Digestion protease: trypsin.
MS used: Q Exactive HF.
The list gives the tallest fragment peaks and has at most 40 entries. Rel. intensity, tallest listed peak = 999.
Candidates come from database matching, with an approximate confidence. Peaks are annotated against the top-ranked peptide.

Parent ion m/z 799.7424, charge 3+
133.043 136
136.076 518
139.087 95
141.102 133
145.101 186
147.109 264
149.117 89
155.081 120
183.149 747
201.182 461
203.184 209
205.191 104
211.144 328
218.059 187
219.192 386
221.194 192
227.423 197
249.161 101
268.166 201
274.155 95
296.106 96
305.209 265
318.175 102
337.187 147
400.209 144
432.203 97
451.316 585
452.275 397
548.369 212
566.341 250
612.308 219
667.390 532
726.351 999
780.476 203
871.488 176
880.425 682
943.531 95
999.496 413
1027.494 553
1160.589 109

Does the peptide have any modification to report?
Yes, list an iTRAQ 8-plex tag on the N-terminus, carbamidomethylation on C2, carbamidomethylation on C10 and an iTRAQ 8-plex tag on K15.

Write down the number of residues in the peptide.
15 residues long.

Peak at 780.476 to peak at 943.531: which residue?
Gap: 163.055 | Match: tyrosine (Y) | Residue mass: 163.063

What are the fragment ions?
133.043 immonium C(cam) | 136.076 immonium Y | 155.081 int. PG | 183.149 int. PI-CO | 211.144 int. PI | 218.059 int. GC[+57.0215] | 268.166 int. PIG | 305.209 intact tag | 451.316 y1 | 452.275 b1 | 566.341 y2 | 612.308 b2 | 667.390 y3 | 726.351 b3 | 780.476 y4 | 880.425 b5 | 943.531 y5 | 999.496 a6 | 1027.494 b6 | 1160.589 y7

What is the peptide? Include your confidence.
[+304.2054]-FC[+57.0215]NPGFPIGC[+57.0215]YITDK[+304.2054]
ID confidence: 0.99
Competing matches: -

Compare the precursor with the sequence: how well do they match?
The calculated m/z is 799.7446, so the error is -2.7 ppm.

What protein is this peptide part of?
Transmembrane 9 superfamily member (TM9SF2, A0A452E1Y6), residues 171 to 185; number of other genes with the same peptide: 2.